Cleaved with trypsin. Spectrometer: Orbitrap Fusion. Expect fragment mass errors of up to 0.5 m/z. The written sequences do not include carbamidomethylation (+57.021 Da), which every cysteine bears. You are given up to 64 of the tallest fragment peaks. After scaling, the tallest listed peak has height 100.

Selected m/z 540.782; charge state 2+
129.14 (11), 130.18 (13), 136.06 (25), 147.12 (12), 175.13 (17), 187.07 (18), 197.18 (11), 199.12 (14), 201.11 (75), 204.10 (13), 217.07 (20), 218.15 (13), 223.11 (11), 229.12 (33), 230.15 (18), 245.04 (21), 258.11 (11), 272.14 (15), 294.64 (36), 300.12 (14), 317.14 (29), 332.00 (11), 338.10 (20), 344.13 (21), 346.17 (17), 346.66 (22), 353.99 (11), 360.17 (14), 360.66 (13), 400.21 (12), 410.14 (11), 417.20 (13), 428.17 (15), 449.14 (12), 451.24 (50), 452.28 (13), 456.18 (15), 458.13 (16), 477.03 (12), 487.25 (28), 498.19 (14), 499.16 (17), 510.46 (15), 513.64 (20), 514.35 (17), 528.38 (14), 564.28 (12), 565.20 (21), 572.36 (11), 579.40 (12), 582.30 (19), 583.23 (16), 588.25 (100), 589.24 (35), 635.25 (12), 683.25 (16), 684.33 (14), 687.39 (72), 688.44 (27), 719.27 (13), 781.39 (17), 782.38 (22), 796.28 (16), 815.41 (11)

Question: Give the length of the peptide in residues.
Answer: Residue count: 10.

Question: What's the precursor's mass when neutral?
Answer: 1079.549 Da, the result of (m/z minus 1.00728) times 2.

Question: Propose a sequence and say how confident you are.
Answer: ADLTDAYLAK (confident)

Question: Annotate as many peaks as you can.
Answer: 129.14 is y1-H2O | 136.06 is Imm-Y | 147.12 is y1 | 187.07 is b2 | 201.11 is y2-NH3 | 272.14 is a3 | 300.12 is b3 | 498.19 is b5-H2O | 565.20 is y5 | 781.39 is y7

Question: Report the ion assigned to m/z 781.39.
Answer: At m/z 781.39: y7, corresponding to the last 7 residues (TDAYLAK), charge 1+.

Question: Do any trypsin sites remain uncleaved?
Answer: No missed sites.